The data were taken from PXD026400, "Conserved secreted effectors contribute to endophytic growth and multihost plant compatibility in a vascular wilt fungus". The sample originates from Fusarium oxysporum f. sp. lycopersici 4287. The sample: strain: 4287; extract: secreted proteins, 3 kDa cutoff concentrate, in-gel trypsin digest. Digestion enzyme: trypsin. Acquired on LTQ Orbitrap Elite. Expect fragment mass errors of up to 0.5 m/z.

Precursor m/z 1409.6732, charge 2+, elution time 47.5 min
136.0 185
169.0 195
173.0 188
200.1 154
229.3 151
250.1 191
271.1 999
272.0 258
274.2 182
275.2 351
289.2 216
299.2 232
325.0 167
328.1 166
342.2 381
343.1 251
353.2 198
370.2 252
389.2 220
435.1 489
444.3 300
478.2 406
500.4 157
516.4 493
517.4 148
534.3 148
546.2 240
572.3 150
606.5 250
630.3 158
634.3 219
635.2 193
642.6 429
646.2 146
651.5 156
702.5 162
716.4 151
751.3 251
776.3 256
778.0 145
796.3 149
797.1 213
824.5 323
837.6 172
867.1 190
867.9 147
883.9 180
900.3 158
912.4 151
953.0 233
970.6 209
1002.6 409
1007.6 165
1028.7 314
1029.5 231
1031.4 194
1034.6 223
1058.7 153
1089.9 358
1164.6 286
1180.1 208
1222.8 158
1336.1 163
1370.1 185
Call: AQAVYTAFSGDNADSVGHGTHVSGTIAGK (very likely)
Formula: C120H184N36O43; Calculated monoisotopic mass: 2817.3318 Da; Mass error: +0.0 ppm; Intensity explained: 29%; Bond coverage: 8 of 28; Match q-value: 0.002; Source protein: Subtilisin (FOXG_01145, A0A0J9U9M0); Order not fixed by the main ion series: A1-Q2, Y5-T6, A7-G17, H18-G19, T20-S23, G24-I26, A27-K29
Identified fragments: immonium Y at 136.0, b_2 at 200.1, b_3 at 271.1, y_3 at 275.2, a_4 at 342.2, b_4-NH3 at 353.2, b_4 at 370.2, b_5-NH3 at 516.4, b_5-NH3+i at 517.4, y_6 at 546.2, a_6 at 606.5, b_6 at 634.3, y_10 at 970.6, y_12 at 1164.6